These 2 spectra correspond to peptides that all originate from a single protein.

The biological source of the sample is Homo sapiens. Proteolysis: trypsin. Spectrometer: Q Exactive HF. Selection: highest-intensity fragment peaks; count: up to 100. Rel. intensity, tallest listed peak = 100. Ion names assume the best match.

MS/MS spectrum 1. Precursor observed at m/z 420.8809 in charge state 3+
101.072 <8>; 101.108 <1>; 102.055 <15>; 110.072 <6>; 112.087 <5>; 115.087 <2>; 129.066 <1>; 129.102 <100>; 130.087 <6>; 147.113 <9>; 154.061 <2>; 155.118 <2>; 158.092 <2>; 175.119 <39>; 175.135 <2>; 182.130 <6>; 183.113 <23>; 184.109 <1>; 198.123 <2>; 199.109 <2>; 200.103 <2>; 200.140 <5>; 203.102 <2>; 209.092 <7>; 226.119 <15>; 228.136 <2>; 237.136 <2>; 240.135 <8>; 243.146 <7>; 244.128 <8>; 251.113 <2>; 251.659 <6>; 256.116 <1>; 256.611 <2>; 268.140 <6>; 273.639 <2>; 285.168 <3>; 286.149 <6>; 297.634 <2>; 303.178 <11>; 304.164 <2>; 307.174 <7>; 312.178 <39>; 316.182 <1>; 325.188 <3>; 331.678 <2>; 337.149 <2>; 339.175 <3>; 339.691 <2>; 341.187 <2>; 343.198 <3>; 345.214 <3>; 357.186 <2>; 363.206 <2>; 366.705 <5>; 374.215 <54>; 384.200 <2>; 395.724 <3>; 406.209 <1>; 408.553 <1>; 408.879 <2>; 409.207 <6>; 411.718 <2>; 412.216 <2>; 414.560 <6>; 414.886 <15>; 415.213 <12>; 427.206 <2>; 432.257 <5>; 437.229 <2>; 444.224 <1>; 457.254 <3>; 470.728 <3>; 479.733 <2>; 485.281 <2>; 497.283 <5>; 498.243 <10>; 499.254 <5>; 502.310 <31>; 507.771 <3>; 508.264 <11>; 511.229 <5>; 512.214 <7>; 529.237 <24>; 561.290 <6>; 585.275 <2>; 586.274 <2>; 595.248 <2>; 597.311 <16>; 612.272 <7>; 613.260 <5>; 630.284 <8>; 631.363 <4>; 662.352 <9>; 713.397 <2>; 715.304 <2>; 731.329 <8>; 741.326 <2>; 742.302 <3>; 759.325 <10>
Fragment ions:
y1	175.119
y2	303.178
y3	374.215
y4	502.310
y4++	251.659
y5++	316.182
y6++	366.705
b2	285.168
b4	529.237
b5	630.284
b6	759.325
b8++	479.733
y1-NH3	158.092
y2-NH3	286.149
y3-NH3	357.186
y4-NH3	485.281
y4-NH3++	243.146
y5-H2O++	307.174
b2-NH3	268.140
b4-H2O	511.229
b4-NH3	512.214
b4-H2O++	256.116
b4-NH3++	256.611
b5-H2O	612.272
b5-NH3	613.260
b6-NH3	742.302
b8-H2O++	470.728
a1	101.072
a6	731.329
imm. K	101.108
imm. E	102.055
imm. R-NH3	112.087
Candidate sequences:
#1 QREDTEKAQR (99%)

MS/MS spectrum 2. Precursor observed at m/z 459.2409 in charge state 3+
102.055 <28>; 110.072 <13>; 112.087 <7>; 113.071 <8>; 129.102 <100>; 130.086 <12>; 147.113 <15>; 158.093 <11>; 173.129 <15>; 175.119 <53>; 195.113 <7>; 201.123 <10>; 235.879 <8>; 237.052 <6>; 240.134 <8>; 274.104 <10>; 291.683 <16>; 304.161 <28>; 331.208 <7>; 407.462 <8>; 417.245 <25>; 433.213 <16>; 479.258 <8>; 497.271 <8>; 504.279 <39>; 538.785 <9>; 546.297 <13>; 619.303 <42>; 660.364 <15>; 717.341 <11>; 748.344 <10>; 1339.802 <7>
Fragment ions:
y1	175.119
y2	304.161
y3	417.245
y4	504.279
y5	619.303
y6	748.344
y1-NH3	158.093
b2-H2O	240.134
b4-H2O	497.271
a1	102.055
SL-CO internal	173.129
SL internal	201.123
imm. R-NH3	112.087
Candidate sequences:
#1 EKKELEDSLER (99%)

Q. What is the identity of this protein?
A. Huntingtin-interacting protein 1 (HIP1, O00291).

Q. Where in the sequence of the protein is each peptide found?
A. QREDTEKAQR (443-452), EKKELEDSLER (509-519).

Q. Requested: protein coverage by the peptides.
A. Coverage by residue: 21 of 1037 (2%).